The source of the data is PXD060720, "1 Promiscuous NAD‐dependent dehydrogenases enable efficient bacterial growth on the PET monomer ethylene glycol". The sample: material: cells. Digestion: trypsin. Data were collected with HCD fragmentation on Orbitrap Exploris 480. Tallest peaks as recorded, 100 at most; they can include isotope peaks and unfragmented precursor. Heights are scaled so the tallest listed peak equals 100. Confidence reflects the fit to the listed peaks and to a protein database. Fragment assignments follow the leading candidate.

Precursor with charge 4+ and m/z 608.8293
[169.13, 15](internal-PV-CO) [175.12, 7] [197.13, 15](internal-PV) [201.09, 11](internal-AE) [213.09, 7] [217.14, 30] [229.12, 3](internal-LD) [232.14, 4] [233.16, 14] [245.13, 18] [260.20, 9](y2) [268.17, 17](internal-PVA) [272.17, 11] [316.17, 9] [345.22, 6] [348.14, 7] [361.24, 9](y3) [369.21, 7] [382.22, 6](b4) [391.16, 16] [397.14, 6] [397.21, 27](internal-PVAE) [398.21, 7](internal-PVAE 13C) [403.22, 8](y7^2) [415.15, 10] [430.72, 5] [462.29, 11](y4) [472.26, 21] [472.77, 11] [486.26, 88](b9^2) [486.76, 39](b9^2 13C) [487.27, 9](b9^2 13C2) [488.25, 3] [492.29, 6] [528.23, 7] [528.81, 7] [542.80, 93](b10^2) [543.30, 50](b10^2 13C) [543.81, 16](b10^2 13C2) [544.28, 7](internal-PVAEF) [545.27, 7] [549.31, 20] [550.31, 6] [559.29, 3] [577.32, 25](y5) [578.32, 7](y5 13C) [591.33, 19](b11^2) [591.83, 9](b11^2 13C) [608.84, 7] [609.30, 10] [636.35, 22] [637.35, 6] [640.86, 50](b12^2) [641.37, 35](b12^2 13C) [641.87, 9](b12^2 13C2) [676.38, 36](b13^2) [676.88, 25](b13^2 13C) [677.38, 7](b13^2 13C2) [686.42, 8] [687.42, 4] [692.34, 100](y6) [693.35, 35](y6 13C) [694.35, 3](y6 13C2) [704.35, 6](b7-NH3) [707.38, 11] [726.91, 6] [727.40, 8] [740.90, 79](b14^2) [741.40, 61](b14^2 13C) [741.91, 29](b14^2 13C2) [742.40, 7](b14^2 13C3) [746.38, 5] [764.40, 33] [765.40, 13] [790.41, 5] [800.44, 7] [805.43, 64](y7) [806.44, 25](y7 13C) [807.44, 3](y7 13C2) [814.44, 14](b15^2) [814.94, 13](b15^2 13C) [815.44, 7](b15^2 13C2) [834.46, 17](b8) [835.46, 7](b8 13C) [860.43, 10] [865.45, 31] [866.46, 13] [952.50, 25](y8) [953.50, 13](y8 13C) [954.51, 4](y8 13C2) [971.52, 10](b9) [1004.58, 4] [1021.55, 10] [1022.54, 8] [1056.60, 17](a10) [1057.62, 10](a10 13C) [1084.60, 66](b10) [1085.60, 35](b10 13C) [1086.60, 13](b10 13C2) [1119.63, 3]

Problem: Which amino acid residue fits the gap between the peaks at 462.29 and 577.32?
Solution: A difference of 115.03 is observed; it matches aspartate (D), residue mass 115.03.

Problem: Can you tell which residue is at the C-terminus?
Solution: It is lysine (K).

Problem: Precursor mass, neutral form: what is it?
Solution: 2431.288 Da, which is the difference m/z − 1.00728 multiplied by 4.

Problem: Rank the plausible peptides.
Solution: RGPAPQNLHIPVAEFLDDTTIK (0.99)
Likely interfering peptide: MIAPGSFVGVTGASGFIGR (3+, m/z 608.66): y1 175.12, y2 232.14, b2 245.13, b3 316.17, y3 345.22, y4 492.29, y5 549.31, y6 636.35, y7 707.38, y8 764.40, b9 860.43, y9 865.45, y11 1021.55